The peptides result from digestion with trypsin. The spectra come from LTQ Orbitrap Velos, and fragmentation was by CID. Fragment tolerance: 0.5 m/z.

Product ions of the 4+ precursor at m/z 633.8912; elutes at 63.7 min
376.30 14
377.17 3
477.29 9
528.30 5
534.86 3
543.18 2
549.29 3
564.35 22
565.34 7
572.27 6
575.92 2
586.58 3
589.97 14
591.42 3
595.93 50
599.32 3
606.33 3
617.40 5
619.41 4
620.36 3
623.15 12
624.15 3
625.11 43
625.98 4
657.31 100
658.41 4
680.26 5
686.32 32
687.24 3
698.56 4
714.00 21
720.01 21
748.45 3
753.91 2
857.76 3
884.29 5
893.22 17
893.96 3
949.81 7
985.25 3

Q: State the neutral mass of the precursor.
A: 2531.536 Da, found by subtracting 1.00728 from the m/z and multiplying the difference by 4.

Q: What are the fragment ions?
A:
mz,ion
376.30,y1
477.29,y2
564.35,y3
748.45,y5
857.76,b12(2+)
893.22,b13(2+)
595.93,b13(3+)
949.81,b14(2+)
985.25,b15(2+)
657.31,b15(3+)
720.01,b17(3+)
617.40,y4-18
686.32,b16(3+) or b8(2+)
377.17,y1 13C
565.34,y3 13C

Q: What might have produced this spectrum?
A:
1. (tmt)-IRSDLK(tmt)AEALASAIASTK(tmt)	near certain

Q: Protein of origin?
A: Armadillo repeat-containing protein 1 (Armc1, Q9D7A8), residues 187 to 204.